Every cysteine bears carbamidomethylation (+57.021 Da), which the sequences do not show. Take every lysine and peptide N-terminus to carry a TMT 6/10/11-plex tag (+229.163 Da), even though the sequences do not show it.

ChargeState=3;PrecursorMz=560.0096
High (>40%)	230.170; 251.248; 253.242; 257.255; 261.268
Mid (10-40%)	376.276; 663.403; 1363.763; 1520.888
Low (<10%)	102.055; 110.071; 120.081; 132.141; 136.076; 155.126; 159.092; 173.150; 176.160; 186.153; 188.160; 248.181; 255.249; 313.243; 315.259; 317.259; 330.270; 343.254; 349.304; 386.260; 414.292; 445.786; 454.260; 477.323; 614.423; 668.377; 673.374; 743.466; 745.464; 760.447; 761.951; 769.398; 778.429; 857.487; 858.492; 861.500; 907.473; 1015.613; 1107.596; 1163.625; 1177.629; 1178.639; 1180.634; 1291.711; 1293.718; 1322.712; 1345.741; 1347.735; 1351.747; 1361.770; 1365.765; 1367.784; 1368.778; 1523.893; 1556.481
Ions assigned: imm E at 102.055, imm W at 159.092, whole tag at 230.170, a1 at 315.259, b1 at 343.254, y1 at 376.276, b2 at 414.292, y2 at 477.323, y3 at 663.403, y4 at 778.429, y5 at 907.473, b5 at 1015.613
Interpretation: IAKEDWTK, probability 0.90
Elemental formula: C69[13C]12H131N14[15N]3O20; Share of listed intensity explained: 19%; Bonds covered: 7 of 7; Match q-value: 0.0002; Protein match: S-methyl-5'-thioadenosine phosphorylase (MGAL_10B008149, A0A8B6EJH7); Observed mass: 1677.007 Da; Stretches of unproven order: none

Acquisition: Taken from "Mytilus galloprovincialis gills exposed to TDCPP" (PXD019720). The origin of the sample is Mytilus galloprovincialis. The sample: run type: fraction series; material: gills; mixed conditions: control, solvent control (acetone) and TDCPP 10 µg/L at 7 and 28 days; extract: high pH reversed-phase peptide fraction; fraction: fraction 6. Cleaved with trypsin. What were the spectra measured on? LTQ Orbitrap Elite.